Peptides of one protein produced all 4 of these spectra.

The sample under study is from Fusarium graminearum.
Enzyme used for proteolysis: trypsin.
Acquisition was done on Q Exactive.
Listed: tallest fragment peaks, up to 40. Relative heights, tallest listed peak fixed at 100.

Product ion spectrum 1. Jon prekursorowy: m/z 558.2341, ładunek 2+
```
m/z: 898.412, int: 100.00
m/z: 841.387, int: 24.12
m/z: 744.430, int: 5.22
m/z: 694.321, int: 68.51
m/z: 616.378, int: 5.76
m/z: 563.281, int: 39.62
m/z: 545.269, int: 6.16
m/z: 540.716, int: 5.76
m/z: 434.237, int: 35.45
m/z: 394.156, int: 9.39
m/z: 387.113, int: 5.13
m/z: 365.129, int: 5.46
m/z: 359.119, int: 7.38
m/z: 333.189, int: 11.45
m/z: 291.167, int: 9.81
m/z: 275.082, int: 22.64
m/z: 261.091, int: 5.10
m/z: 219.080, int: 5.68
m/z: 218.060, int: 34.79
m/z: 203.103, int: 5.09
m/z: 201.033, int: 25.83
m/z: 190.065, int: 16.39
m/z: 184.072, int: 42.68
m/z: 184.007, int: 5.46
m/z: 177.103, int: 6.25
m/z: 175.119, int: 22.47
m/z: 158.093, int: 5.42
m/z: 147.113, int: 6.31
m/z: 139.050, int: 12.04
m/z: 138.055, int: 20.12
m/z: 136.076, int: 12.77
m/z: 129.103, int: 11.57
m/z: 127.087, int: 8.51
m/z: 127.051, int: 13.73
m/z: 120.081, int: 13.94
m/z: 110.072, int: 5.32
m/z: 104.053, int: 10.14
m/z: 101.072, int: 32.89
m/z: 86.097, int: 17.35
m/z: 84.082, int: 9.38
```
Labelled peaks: y1 = 175.12, y3 = 333.19, y4 = 434.24, y5 = 563.28, y6 = 694.32, y7 = 841.39, y8 = 898.41, b2 = 218.06, b3 = 275.08, y1-NH3 = 158.09, y5-H2O = 545.27, a2 = 190.07, internal ME = 261.09, internal C[Carbamidomethyl]GF = 365.13, M immonium = 104.05, F immonium = 120.08
Proposed peptide: GC[Carbamidomethyl]GFMETSAR (prob. 0.99)

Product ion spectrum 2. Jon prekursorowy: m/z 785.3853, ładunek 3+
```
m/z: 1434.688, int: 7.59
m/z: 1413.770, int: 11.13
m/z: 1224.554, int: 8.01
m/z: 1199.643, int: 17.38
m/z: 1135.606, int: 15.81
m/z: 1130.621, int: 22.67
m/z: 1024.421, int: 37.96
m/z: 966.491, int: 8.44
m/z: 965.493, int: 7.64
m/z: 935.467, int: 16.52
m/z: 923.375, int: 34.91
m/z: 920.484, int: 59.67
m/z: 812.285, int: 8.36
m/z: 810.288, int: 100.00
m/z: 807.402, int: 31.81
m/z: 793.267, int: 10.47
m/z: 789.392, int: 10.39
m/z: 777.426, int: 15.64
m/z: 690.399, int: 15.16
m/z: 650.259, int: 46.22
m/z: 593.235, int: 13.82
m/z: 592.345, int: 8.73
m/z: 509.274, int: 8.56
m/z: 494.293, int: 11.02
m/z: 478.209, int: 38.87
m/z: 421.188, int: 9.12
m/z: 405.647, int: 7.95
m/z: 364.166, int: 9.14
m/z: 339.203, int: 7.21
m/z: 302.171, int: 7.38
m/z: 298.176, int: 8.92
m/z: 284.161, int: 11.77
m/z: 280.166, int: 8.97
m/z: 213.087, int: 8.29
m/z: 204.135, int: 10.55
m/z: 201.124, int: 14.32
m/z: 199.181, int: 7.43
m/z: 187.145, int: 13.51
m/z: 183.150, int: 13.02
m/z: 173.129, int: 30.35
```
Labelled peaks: y2 = 204.14, y3 = 364.17, y4 = 421.19, y5 = 478.21, y6 = 593.24, y7 = 650.26, y8 = 810.29, y8++ = 405.65, y9 = 923.38, y10 = 1024.42, y14 = 1434.69, b7 = 807.40, b8 = 920.48, b9++ = 509.27, b10 = 1130.62, y8-NH3 = 793.27, b2-H2O = 213.09, b7-H2O = 789.39, b11-H2O = 1199.64, b13-H2O = 1413.77, internal IS-CO = 173.13, internal IS = 201.12, internal SPI-H2O = 280.17, internal SIT-H2O = 284.16, internal SPI = 298.18, internal SIT = 302.17, internal PIQ = 339.20, internal PIQTHI = 690.40
Proposed peptide: [Acetyl]-TSPIQTHIPISITIC[Carbamidomethyl]GDGGC[Carbamidomethyl]GK (prob. 0.99)

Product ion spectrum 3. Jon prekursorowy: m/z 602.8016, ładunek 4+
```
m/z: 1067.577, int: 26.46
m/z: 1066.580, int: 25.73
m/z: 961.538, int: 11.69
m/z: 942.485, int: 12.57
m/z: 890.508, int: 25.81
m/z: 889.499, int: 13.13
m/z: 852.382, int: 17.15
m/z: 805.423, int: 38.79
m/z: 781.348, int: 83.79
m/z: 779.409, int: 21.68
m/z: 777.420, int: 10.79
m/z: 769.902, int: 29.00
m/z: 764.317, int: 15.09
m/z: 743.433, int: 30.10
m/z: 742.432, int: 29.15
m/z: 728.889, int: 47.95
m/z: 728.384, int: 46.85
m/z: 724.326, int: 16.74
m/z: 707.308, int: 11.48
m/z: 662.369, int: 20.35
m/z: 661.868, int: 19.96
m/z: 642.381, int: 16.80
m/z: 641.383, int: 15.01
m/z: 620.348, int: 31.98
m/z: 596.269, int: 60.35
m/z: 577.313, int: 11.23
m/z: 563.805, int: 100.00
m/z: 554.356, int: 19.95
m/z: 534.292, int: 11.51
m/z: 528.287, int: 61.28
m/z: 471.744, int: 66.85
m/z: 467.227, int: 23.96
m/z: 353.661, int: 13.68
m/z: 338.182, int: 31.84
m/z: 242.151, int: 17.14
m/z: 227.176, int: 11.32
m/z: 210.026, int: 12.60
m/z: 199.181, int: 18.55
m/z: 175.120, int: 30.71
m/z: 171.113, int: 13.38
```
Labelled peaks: y1 = 175.12, y2 = 338.18, y3 = 467.23, y4 = 596.27, y5 = 724.33, y6 = 781.35, y7 = 852.38, b7 = 805.42, b8 = 942.49, b8++ = 471.74, b9++ = 528.29, b10++ = 563.81, b11++ = 620.35, b13++ = 728.38, y5-NH3 = 707.31, y5-H2O++ = 353.66, y6-NH3 = 764.32, b12-H2O++ = 661.87, b14-H2O++ = 769.90, b12-H2O++ 13C = 662.37, b13++ 13C = 728.89
Proposed peptide: RIDGVTYHLALTDTAGQEEYR (prob. 0.99)

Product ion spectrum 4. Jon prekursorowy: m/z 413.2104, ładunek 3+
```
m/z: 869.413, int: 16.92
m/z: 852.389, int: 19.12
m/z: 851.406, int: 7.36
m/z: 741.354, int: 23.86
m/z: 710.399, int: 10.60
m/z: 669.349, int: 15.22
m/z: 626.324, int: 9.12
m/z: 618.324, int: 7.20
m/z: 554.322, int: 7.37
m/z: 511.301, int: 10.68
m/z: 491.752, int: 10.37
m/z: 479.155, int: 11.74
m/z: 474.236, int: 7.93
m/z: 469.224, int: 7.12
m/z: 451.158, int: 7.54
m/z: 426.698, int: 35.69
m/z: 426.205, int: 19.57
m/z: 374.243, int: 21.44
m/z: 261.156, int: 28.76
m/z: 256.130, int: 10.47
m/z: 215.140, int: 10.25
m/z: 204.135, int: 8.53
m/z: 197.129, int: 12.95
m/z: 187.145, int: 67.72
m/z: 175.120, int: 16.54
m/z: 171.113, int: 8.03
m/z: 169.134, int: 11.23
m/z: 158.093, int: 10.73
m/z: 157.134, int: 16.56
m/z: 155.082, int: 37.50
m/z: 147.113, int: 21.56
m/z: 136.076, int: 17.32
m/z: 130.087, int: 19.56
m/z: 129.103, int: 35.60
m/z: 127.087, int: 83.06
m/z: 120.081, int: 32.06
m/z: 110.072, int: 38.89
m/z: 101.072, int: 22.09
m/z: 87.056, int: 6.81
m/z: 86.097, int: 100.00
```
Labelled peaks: y1 = 147.11, y2 = 204.14, y3 = 261.16, y4 = 374.24, y5 = 511.30, y6 = 626.32, y7 = 741.35, y8 = 869.41, y9++ = 491.75, b2 = 155.08, b3 = 256.13, y1-H2O = 129.10, y1-NH3 = 130.09, y8-H2O = 851.41, y8-NH3 = 852.39, y8-H2O++ = 426.21, y8-NH3++ = 426.70, a2 = 127.09, internal LG = 171.11, internal TL-CO = 187.15, internal TL-H2O = 197.13, internal TL = 215.14, L/I immonium = 86.10, Q immonium = 101.07, H immonium = 110.07
Proposed peptide: GPTLQDDHLGGK (prob. 0.99)

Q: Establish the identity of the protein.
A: Uncharacterized protein (FUG_LOCUS244960, A0A2H3FL03, Gibberella zeae).

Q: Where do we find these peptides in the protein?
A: TSPIQTHIPISITICGDGGCGK (2-23), RIDGVTYHLALTDTAGQEEYR (52-72), GCGFMETSAR (169-178), GPTLQDDHLGGK (237-248).

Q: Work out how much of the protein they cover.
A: Coverage = 65/260 residues = 25%.